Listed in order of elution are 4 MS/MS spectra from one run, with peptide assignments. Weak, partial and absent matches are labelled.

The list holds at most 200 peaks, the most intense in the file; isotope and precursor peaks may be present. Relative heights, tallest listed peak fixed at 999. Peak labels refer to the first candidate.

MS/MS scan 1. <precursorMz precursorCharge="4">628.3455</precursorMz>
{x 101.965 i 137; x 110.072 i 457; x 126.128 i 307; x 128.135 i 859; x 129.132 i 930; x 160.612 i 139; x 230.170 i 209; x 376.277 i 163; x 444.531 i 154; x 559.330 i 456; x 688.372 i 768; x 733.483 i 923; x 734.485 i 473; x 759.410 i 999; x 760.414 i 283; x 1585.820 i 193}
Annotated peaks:
y1+ +K[TMT6plex] 376.277
y4+ +PFI 733.483
b3+ +[TMT6plex]-TLD 559.330
b4+ +E 688.372
b5+ +A 759.410
immonium H 110.072
whole tag 230.170
reporter 126.128
reporter 128.135
reporter 129.132
y4+ M+1 734.485
b5+ M+1 760.414
Best hit: [TMT6plex]-TLDEAIQTGVDNPGHPFIK[TMT6plex], probable, 90%
Chemical formula: C107[13C]8H182N26[15N]2O34
Matched intensity: 92%
Backbone bonds with an ion: 5 of 18
Order not fixed by the main ion series: T1-D3, I6-H15, P16-I18

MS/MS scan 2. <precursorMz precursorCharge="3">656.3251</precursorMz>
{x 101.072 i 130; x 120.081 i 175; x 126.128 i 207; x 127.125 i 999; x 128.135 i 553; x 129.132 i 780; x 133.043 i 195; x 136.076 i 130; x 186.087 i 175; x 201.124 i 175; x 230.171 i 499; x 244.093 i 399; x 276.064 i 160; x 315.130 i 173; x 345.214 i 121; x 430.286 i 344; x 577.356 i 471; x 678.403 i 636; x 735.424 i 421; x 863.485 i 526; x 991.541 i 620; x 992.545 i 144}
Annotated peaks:
b2+ +[TMT6plex]-LS 430.286
b3+ +F 577.356
b4+ +T 678.403
b5+ +G 735.424
b6+ +Q 863.485
b7+ +Q 991.541
internal GQ 186.087
internal NE 244.093
internal C[Carbamidomethyl]D 276.064
internal NEA 315.130
immonium Q 101.072
immonium F 120.081
immonium C(cam) 133.043
whole tag 230.171
reporter 126.128
reporter 127.125
reporter 128.135
reporter 129.132
b7+ M+1 992.545
Best hit: [TMT6plex]-LSFTGQQINEAAC[Carbamidomethyl]DLA, probable, 90%
Chemical formula: C81[13C]4H136N21[15N]O29S
Matched intensity: 95%
Backbone bonds with an ion: 6 of 15
Order not fixed by the main ion series: L1-S2, I8-A16

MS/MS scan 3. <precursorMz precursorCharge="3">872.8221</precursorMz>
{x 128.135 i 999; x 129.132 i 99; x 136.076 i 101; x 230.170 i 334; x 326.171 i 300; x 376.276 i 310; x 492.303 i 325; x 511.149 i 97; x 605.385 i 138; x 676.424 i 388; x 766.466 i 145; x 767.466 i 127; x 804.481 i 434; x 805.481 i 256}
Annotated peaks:
y1+ +K[TMT6plex] 376.276
y4+ +YNL 766.466
b2+ +[TMT6plex]-VY 492.303
b3+ +I 605.385
b4+ +A 676.424
b5+ +Q 804.481
internal PLD 326.171
immonium Y 136.076
whole tag 230.170
reporter 128.135
reporter 129.132
y4+ M+1 767.466
b5+ M+1 805.481
Best hit: [TMT6plex]-VYIAQPLDYELQSVYNLK[TMT6plex] picked at isotope +2, probable, 90%
Chemical formula: C117[13C]8H194N24[15N]2O34
Matched intensity: 98%
Backbone bonds with an ion: 6 of 17
Order not fixed by the main ion series: V1-Y2, P6-V14, Y15-L17

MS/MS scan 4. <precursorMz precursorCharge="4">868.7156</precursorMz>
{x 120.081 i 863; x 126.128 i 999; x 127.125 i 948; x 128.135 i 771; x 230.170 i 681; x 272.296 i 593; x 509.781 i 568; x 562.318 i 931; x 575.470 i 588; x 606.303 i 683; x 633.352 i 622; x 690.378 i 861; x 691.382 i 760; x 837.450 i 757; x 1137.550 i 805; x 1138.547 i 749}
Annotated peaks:
y5+ 606.303
b3+ +[TMT6plex]-FGQ 562.318
b4+ +A 633.352
b5+ +G 690.378
b6+ +F 837.450
b9+ +NAD 1137.550
immonium F 120.081
whole tag 230.170
reporter 126.128
reporter 127.125
reporter 128.135
b5+ M+1 691.382
b9+ M+1 1138.547
Best hit: [TMT6plex]-FGQAGFNADVQEAWQK[TMT6plex]FLAVVVSALC[Carbamidomethyl]R picked at isotope +2, possible, 60%

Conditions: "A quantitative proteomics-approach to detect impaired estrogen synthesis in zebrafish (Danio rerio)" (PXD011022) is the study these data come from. Sampled organism(s): Danio rerio. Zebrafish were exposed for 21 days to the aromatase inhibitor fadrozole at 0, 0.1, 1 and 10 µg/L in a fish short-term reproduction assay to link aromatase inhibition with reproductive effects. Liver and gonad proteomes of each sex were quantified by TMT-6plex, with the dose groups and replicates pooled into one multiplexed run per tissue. Recorded for this sample: material: liver; time: 21 days exposure. Peptides were generated by digestion with trypsin. MS/MS acquired on Q Exactive.